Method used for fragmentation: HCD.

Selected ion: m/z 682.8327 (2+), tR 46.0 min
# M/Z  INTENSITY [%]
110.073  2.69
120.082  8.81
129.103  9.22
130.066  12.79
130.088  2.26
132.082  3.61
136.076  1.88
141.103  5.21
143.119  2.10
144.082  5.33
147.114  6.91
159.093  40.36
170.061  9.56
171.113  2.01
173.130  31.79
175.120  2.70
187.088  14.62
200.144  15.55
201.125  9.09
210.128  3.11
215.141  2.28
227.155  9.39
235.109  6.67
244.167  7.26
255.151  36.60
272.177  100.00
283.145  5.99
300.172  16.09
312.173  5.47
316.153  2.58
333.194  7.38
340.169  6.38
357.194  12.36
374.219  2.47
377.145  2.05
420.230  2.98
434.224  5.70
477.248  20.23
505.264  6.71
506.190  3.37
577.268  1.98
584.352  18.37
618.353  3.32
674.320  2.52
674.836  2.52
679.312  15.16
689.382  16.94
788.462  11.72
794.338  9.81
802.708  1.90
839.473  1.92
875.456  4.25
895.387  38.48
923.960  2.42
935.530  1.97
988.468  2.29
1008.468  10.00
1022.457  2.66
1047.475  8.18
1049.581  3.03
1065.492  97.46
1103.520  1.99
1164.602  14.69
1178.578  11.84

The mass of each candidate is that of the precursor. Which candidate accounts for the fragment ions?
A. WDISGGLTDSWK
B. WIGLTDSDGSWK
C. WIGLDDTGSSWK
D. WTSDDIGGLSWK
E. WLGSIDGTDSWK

B: WIGLTDSDGSWK. Matching b and y ions: 4 for A, 12 for B, 9 for C, 5 for D and 8 for E.

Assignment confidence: 99%
Peak labels:
| m/z | ion |
|---|---|
| 147.114 | y1 |
| 333.194 | y2 |
| 420.230 | y3 |
| 477.248 | y4 |
| 679.312 | y6 |
| 794.338 | y7 |
| 895.387 | y8 |
| 1008.468 | y9 |
| 1065.492 | y10 |
| 1178.578 | y11 |
| 300.172 | b2 |
| 357.194 | b3 |
| 129.103 | y1-H2O |
| 130.088 | y1-NH3 |
| 1047.475 | y10-H2O |
| 272.177 | a2 |
| 674.320 | p-NH3²⁺ |
| 143.119 | int(IG-CO) |
| 171.113 | int(IG) |
| 215.141 | int(LT) |
| 159.093 | imm(W) |